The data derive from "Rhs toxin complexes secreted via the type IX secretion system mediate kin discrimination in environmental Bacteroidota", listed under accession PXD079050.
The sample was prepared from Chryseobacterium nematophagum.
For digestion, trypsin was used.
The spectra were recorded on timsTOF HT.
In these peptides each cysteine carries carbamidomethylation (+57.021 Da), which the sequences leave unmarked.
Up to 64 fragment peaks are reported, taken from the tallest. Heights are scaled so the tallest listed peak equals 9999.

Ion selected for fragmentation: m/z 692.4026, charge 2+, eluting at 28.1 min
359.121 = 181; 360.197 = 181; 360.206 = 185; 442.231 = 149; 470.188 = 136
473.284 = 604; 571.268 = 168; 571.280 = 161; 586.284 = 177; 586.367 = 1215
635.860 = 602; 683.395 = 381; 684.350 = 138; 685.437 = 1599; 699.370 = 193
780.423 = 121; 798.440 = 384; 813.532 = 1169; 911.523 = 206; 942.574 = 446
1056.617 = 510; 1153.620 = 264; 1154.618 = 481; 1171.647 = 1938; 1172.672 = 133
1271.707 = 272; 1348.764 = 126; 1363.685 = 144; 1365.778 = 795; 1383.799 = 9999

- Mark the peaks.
  1383.80 (precursor+) | 1171.65 (y10+) | 685.44 (y6+) | 586.37 (y5+) | 813.53 (y7+) | 473.28 (y4+) | 635.86 (y11++) | 1056.62 (y9+) | 1154.62 (y10-NH3+) | 942.57 (y8+) | 798.44 (b7+) | 683.40 (precursor-H2O++) | 911.52 (b8+) | 699.37 (b6+) | 360.20 (y3+) | 359.12 (internal DNE) | 571.27 (b5+) | 442.23 (b4+) | 780.42 (b7-H2O+)

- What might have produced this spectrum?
  - LVDNEKVIIQGR 99%

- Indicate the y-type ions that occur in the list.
  y3, y4, y5, y6, y7, y8, y9, y10 and y11.

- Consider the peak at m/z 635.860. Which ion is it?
  The ion y11++ accounts for m/z 635.860: the last 11 residues (VDNEKVIIQGR), charge 2+.

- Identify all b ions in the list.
  b4, b5, b6, b7 and b8.